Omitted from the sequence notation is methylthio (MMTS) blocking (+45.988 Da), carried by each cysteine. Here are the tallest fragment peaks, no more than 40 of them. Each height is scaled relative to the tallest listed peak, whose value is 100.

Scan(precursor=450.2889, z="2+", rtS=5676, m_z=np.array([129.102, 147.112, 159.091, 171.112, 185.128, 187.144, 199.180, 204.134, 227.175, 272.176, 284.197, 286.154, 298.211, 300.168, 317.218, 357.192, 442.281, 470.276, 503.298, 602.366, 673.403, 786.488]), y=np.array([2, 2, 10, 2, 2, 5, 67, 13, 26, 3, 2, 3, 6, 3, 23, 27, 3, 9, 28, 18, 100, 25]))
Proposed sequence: LLAVWLGK [almost certain]
Mods: none
Elemental formula: C45H74N10O9
Calculated mass: 898.5640 Da
Precursor mass error: -0.9 ppm
Matched intensity: 98%
Bonds covered: 7 of 7
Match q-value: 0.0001
Stretches of unproven order: none
Fragment annotation: y6 (673.403) | a2 (199.180) | y4 (503.298) | int(AVW) (357.192) | b2 (227.175) | y7 (786.488) | y3 (317.218) | y5 (602.366) | y2 (204.134) | immonium W (159.091) | int(LAVW) (470.276) | b3 (298.211) | int(WL-CO) (272.176) | int(VW) (286.154) | int(WL) (300.168) | int(LA) (185.128) | int(LAV) (284.197) | int(AV) (171.112) | y1-H2O (129.102) | y1 (147.112)

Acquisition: Protein digestion was performed with trypsin. Instrument of acquisition: LTQ Orbitrap Elite.